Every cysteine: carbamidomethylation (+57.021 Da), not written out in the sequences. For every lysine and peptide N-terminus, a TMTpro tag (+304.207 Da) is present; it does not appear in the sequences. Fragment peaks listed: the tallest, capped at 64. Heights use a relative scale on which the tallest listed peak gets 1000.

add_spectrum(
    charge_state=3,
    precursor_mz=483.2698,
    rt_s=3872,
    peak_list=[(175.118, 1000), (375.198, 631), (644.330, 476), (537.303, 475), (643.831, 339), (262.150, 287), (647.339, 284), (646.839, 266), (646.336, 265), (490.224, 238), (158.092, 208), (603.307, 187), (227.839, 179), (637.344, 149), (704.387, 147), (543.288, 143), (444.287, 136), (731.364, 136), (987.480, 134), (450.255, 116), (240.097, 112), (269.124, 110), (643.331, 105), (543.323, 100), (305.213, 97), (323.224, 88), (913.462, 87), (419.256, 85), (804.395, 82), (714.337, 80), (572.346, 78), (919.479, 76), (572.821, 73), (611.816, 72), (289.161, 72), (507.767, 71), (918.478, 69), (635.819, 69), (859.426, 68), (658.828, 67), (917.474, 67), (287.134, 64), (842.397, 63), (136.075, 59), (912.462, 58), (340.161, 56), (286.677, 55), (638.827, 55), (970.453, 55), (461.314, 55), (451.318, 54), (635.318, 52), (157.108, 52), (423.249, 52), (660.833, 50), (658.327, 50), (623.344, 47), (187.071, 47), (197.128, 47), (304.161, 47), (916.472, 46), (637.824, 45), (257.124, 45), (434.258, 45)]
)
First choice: RQQQLDAER
Conf.: 99%
Modified residues: only the fixed ones | Formula: C53[13C]7H103N19[15N]2O20 | Matched intensity: 47% | Protein match: Gem-associated protein 8 (GEMIN8, Q9NWZ8) | Protein positions: 159-167 | Taxon: Homo sapiens | Order not fixed by the main ion series: none
Assignments: 157.11: y_1-H2O, 158.09: y_1-NH3, 175.12: y_1, 187.07: internal-DA, 257.12: internal-QQ, 286.68: b_2-NH3^2+, 287.13: y_2-NH3, 304.16: y_2, 305.21: whole tag, 375.20: y_3, 423.25: b_4^2+, 461.31: b_1, 490.22: y_4, 537.30: b_6^2+, 572.35: b_2-NH3, 572.82: b_7^2+, 603.31: y_5, 637.34: b_8^2+, 714.34: y_6-NH3, 731.36: y_6, 842.40: y_7-NH3, 859.43: y_7, 970.45: y_8-NH3, 987.48: y_8

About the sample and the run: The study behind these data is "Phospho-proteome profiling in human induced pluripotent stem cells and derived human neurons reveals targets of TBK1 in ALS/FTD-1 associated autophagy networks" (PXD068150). Sample origin: Homo sapiens. The peptides come from proteins digested with trypsin. Spectra were acquired by HCD fragmentation.